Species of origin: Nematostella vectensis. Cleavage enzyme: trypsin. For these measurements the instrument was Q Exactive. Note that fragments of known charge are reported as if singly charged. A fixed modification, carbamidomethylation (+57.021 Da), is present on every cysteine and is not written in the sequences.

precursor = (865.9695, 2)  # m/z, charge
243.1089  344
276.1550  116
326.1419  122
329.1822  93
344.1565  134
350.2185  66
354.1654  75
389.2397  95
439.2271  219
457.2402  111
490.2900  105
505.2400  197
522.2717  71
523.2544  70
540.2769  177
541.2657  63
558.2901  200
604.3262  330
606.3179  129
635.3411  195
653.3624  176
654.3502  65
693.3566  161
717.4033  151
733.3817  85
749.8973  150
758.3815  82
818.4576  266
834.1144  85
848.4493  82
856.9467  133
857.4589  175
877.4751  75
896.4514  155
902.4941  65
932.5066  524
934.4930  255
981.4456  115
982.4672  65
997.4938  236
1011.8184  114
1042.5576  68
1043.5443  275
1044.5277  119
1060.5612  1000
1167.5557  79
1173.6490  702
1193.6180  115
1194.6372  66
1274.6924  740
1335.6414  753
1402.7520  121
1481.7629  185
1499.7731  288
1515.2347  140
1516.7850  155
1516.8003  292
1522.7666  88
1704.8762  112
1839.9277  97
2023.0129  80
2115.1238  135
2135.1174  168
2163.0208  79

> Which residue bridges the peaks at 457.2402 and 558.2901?
Taking the difference yields 101.0499, in agreement with threonine (T), residue mass 101.0477.

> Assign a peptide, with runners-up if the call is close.
TINQTIQNTLNTLEK
Probability correct: 99%

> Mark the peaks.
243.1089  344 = NQ internal
276.1550  116 = y2
326.1419  122 = none
329.1822  93 = b3
344.1565  134 = NQT internal
350.2185  66 = none
354.1654  75 = none
389.2397  95 = y3
439.2271  219 = b4-H2O
457.2402  111 = b4
490.2900  105 = y4
505.2400  197 = none
522.2717  71 = y9-NH3 2+
523.2544  70 = none
540.2769  177 = b5-H2O
541.2657  63 = b5-NH3
558.2901  200 = b5
604.3262  330 = y5
606.3179  129 = none
635.3411  195 = none
653.3624  176 = b6-H2O
654.3502  65 = b6-NH3
693.3566  161 = y12-NH3 2+
717.4033  151 = y6
733.3817  85 = none
749.8973  150 = y13-H2O 2+
758.3815  82 = none
818.4576  266 = y7
834.1144  85 = none
848.4493  82 = none
856.9467  133 = none
857.4589  175 = precursor-NH3 2+
877.4751  75 = none
896.4514  155 = b8-NH3
902.4941  65 = none
932.5066  524 = y8
934.4930  255 = none
981.4456  115 = none
982.4672  65 = none
997.4938  236 = b9-NH3
1011.8184  114 = none
1042.5576  68 = y9-H2O
1043.5443  275 = y9-NH3
1044.5277  119 = none
1060.5612  1000 = y9
1167.5557  79 = none
1173.6490  702 = y10
1193.6180  115 = none
1194.6372  66 = none
1274.6924  740 = y11
1335.6414  753 = none
1402.7520  121 = y12
1481.7629  185 = none
1499.7731  288 = y13-NH3
1515.2347  140 = none
1516.7850  155 = none
1516.8003  292 = y13
1522.7666  88 = none
1704.8762  112 = none
1839.9277  97 = none
2023.0129  80 = none
2115.1238  135 = none
2135.1174  168 = none
2163.0208  79 = none

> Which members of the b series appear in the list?
b3, b4 and b5.

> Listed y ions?
y2, y3, y4, y5, y6, y7, y8, y9, y10, y11, y12 and y13.